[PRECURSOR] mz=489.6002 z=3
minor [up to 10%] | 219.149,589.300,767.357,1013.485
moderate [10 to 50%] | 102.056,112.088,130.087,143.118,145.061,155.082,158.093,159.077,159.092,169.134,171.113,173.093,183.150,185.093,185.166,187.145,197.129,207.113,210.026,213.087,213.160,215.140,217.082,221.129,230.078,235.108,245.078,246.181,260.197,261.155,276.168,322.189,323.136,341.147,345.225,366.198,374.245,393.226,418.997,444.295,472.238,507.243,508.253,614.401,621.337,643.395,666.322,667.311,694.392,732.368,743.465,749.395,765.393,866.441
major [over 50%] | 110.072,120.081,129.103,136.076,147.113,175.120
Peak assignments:
175.120,y(1)
345.225,y(3)
444.295,y(4)
614.401,y(6)
667.311,b(7)
158.093,y(1)-NH3
112.088,immonium R-NH3
159.092,immonium W
Call: RPDGSPGWGLVVAR
Chance of being right: 0.90
PTMs: none
Intensity explained: 17%
Cleavages seen: 5 of 13
Protein's organism: Streptomyces rimosus

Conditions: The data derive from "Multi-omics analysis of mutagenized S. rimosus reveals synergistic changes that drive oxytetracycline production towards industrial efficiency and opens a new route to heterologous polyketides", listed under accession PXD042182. Organism(s): Streptomyces rimosus subsp. rimosus. Recorded for this sample: material: cells. Proteolysis was carried out with trypsin. Spectrometer: Q Exactive HF. The software merged each recognised isotope cluster into one peak at charge 1.